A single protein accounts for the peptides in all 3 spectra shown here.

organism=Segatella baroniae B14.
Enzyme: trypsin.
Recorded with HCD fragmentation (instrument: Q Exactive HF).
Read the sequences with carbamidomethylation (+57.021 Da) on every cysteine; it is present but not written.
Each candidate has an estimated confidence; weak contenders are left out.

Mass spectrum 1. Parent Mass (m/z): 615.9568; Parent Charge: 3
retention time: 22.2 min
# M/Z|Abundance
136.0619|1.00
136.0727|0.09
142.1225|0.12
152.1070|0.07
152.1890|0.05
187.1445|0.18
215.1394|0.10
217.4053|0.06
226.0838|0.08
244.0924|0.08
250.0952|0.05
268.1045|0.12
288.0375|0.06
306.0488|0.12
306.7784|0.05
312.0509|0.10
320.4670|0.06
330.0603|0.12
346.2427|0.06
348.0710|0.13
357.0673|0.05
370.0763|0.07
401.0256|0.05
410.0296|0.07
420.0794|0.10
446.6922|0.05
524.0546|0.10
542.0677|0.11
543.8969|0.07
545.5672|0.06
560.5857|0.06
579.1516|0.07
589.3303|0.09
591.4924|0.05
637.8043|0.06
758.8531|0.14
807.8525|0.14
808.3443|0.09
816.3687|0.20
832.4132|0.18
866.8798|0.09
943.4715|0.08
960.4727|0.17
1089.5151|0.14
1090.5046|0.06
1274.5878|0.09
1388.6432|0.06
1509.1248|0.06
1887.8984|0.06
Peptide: LTDGANGQEQNENEAKK
Confidence: confident, 99%
Annotated peaks:
| m/z | ion |
|---|---|
| 187.1445 | a2 |
| 215.1394 | b2 |
| 244.0924 | int. DGA |
| 346.2427 | y3 |
| 589.3303 | y5 |
| 637.8043 | y11(2+) |
| 758.8531 | y14(2+) |
| 807.8525 | y15-NH3(2+) |
| 816.3687 | y15(2+) |
| 832.4132 | y7 |
| 866.8798 | y16(2+) |
| 960.4727 | y8 |
| 1089.5151 | y9 |
| 1274.5878 | y11 |
| 1388.6432 | y12 |

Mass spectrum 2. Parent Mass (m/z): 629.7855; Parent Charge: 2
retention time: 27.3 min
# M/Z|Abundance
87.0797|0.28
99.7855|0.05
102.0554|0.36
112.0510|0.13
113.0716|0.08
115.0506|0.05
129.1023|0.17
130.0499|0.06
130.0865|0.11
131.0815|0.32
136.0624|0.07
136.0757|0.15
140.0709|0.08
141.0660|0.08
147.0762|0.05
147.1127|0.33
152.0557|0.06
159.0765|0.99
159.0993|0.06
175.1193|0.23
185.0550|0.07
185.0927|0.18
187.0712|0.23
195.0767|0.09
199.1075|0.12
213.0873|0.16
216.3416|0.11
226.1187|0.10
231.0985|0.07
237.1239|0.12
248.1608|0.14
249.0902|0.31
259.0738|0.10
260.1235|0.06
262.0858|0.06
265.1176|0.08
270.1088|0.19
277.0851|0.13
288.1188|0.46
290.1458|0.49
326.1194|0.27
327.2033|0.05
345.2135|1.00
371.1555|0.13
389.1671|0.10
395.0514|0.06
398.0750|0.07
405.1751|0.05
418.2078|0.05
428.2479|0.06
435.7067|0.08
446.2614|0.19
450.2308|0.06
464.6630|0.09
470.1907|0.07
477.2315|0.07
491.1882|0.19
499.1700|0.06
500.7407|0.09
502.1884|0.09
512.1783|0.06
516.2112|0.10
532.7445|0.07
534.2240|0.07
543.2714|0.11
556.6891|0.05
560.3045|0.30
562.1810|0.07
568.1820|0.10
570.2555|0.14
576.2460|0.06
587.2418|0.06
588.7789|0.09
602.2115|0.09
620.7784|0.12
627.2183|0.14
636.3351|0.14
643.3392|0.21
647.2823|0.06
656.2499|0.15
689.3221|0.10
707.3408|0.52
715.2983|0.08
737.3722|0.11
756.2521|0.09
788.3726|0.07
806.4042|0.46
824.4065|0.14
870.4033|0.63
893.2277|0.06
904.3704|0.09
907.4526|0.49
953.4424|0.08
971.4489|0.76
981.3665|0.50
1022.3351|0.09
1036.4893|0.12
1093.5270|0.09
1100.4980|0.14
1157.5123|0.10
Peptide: TGETYM(ox)NTPTK
Confidence: confident, 99%
Annotated peaks:
| m/z | ion |
|---|---|
| 102.0554 | Imm-E |
| 129.1023 | y1-H2O |
| 130.0865 | y1-NH3 |
| 131.0815 | a2 |
| 136.0757 | Imm-Y |
| 141.0660 | b2-H2O |
| 147.1127 | y1 |
| 159.0765 | b2 |
| 187.0712 | int. GE |
| 199.1075 | int. TP |
| 213.0873 | int. ET-H2O |
| 231.0985 | int. ET |
| 237.1239 | int. TY-CO |
| 248.1608 | y2 |
| 260.1235 | a3 |
| 262.0858 | int. M(ox)N |
| 265.1176 | int. TY |
| 270.1088 | b3-H2O |
| 288.1188 | b3 |
| 327.2033 | y3-H2O |
| 345.2135 | y3 |
| 371.1555 | b4-H2O |
| 389.1671 | b4 |
| 428.2479 | y4-H2O |
| 435.7067 | y7(2+) |
| 446.2614 | y4 |
| 534.2240 | b5-H2O |
| 560.3045 | y5 |
| 570.2555 | y10-H2O(2+) |
| 620.7784 | precursor-H2O(2+) |
| 643.3392 | y6-CH4SO |
| 707.3408 | y6 |
| 806.4042 | y7-CH4SO |
| 870.4033 | y7 |
| 907.4526 | y8-CH4SO |
| 953.4424 | y8-H2O |
| 971.4489 | y8 |
| 1036.4893 | y9-CH4SO |
| 1100.4980 | y9 |
| 1157.5123 | y10 |

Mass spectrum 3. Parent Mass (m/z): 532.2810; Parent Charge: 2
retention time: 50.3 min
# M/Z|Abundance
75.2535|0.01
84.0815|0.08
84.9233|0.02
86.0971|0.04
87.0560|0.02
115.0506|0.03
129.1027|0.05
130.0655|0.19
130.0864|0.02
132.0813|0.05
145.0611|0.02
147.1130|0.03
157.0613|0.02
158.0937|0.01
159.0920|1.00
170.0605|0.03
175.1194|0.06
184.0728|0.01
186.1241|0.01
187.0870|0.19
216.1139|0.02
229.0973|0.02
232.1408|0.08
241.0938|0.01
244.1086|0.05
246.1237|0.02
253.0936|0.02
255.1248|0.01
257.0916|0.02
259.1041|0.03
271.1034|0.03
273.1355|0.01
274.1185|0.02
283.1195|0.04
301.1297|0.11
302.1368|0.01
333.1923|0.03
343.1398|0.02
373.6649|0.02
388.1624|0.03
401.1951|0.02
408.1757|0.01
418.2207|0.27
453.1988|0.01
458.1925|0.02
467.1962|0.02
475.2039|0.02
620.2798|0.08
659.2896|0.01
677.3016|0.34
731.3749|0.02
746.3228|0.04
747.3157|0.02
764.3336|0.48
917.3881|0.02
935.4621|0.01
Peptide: KGFDSPVWK
Confidence: confident, 99%
Annotated peaks:
| m/z | ion |
|---|---|
| 84.0815 | Imm-K-NH3 |
| 129.1027 | y1-H2O |
| 130.0864 | y1-NH3 |
| 147.1130 | y1 |
| 159.0920 | Imm-W |
| 186.1241 | b2 |
| 333.1923 | b3 |
| 731.3749 | b7 |
| 935.4621 | y8 |
Further peaks fit a co-eluting peptide: GGWSGSDWGR, charge 2, m/z 532.73; its peaks: b2 115.0506, y1 175.1194, y2 232.1408, b3 301.1297, b4 388.1624, y3 418.2207, y5 620.2798, y6 677.3016, y7 764.3336

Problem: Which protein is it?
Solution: Putative lipoprotein (PBR_0910, D8DVB0).

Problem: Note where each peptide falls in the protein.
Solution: TGETYMNTPTK (172-182), LTDGANGQEQNENEAKK (238-254), KGFDSPVWK (547-555).

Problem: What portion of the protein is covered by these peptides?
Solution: The sequence coverage is 37 of 642 residues, equal to 6%.